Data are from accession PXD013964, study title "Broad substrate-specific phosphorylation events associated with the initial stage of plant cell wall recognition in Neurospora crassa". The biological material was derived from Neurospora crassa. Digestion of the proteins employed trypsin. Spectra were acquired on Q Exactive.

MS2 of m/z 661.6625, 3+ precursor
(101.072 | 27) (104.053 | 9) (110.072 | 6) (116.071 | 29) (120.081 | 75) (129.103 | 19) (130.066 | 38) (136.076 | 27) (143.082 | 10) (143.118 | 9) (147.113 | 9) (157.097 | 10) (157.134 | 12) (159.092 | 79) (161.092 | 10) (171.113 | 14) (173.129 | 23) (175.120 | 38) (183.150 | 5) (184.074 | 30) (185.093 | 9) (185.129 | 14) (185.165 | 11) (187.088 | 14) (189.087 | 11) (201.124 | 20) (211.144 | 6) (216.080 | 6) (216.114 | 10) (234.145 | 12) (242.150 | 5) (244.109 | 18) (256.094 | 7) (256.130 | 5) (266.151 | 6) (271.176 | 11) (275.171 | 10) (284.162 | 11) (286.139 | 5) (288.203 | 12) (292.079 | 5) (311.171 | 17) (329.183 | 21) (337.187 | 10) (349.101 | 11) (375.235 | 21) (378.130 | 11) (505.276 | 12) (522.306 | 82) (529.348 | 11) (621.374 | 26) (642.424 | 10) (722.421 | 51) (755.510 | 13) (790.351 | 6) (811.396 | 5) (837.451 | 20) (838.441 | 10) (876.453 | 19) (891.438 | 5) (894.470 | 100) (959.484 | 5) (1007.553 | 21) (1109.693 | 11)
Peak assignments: y1 at 175.12; y2 at 288.20; y3 at 375.24; y4 at 522.31; y5 at 621.37; y6 at 722.42; y7 at 837.45; y8 at 894.47; y9 at 1007.55; b2 at 201.12; b3 at 329.18; b7 at 790.35; y2-NH3 at 271.18; y4-NH3 at 505.28; y8-H2O at 876.45; b3-H2O at 311.17; a2 at 173.13; internal LG-CO at 143.12; internal LG at 171.11; internal GW-CO at 216.11; internal QL at 242.15; internal GW at 244.11; internal LGD at 286.14; internal C(+57.02)M at 292.08; internal C(+57.02)MG at 349.10; Imm-Q at 101.07; Imm-M at 104.05; Imm-F at 120.08; Imm-W at 159.09
Putative IDs: {"LSQLC(+57.02)MGWLGDTVFSIR": "high"}
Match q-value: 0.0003; Observed mass: 1981.966 Da